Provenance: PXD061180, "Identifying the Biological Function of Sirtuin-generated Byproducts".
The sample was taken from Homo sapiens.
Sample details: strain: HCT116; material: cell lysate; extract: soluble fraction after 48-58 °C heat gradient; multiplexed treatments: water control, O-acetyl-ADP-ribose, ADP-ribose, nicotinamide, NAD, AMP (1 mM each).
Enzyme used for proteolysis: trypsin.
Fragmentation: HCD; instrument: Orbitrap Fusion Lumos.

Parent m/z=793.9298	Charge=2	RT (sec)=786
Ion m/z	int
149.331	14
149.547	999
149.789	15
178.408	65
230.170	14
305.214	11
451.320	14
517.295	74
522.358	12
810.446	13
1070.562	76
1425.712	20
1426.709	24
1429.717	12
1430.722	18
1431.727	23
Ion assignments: 451.320 y1+ +K(+304.21), 522.358 y2+ +A, 810.446 y4+ +C(+57.02)Q, 1070.562 y6+ +PY, 517.295 b2+ +(+304.21)-PD, 305.214 intact tag
Leading candidate: (+304.21)-PDPYC(+57.02)QAK(+304.21) (prob. 90%)
Modifications: a TMTpro tag on the N-terminus, carbamidomethylation on C5 and a TMTpro tag on K8 | Formula: C58[13C]14H113N13[15N]4O20S | Monoisotopic mass: 1585.8420 Da | Precursor mass error: +1.9 ppm | Backbone bonds with an ion: 4 of 7 | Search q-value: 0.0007 | Protein match: Bis(monoacylglycero)phosphate synthase CLN5 (CLN5, O75503) | Location: 66-73 | Organism: Homo sapiens | Measured neutral mass: 1585.845 Da | Stretches of unproven order: P1-D2, P3-Y4, C5-Q6